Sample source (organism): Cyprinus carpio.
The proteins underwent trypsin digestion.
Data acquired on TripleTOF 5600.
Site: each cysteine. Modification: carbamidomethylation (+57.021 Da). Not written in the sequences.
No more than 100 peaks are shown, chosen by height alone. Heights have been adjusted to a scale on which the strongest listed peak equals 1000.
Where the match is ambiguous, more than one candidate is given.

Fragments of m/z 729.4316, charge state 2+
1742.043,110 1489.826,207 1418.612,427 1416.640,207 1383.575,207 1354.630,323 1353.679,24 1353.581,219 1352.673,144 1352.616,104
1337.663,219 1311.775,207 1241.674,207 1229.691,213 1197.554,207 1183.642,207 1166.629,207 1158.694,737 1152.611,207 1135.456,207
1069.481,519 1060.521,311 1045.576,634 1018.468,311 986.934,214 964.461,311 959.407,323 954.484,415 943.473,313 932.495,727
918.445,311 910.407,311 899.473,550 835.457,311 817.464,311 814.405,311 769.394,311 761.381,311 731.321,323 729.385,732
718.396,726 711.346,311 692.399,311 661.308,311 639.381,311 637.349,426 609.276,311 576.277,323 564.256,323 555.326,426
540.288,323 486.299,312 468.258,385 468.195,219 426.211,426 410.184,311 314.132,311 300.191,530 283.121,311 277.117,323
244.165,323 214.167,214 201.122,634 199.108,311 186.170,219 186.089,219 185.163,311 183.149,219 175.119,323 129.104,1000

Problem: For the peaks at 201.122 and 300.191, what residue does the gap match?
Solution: gap=99.069; residue=valine (V); residue mass=99.068

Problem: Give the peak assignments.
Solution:
b2: 201.122
b3: 300.191
y6: 718.396
y7: 817.464
y8: 932.495
y9: 1045.576
y10: 1158.694
b12: 1311.775

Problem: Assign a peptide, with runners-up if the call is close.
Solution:
* SLVLLDVSENKLK - almost certain, 99%

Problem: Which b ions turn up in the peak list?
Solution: b2, b3 and b12.